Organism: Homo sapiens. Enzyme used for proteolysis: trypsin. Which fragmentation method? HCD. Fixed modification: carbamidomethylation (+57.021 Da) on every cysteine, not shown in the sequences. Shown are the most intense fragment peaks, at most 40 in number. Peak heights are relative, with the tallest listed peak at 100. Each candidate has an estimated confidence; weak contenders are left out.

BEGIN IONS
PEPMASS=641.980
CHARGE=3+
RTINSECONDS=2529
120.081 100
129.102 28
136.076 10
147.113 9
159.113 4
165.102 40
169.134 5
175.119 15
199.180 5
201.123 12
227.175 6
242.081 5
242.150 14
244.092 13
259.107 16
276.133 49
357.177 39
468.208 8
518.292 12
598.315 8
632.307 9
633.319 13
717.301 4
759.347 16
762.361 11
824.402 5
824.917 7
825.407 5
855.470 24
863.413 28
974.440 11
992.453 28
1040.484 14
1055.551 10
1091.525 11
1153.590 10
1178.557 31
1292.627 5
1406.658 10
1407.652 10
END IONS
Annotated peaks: 120.081 -> imm F, 129.102 -> y(1)-H2O, 147.113 -> y(1), 201.123 -> IS internal, 242.150 -> QI internal, 244.092 -> QD internal, 259.107 -> b(2)-NH3, 276.133 -> b(2), 357.177 -> IQD internal, 518.292 -> y(4), 632.307 -> b(5), 633.319 -> y(5), 759.347 -> y(13)-NH3 2+, 762.361 -> y(6), 824.402 -> b(14) 2+, 863.413 -> y(7), 974.440 -> y(8)-H2O, 992.453 -> y(8), 1091.525 -> y(9), 1178.557 -> y(10), 1406.658 -> y(12), 1407.652 -> y(12) isotope
First choice: FQIQDISVETEDNKEK at M+1 - 90%
PTMs: none
Elemental formula: C82H131N21O32
Monoisotopic mass: 1921.9269 Da
Bonds covered: 12 of 15
Measured neutral mass: 1922.918 Da (M+1 peak)
Order not fixed by the main ion series: F1-Q2, I3-Q4, N13-K14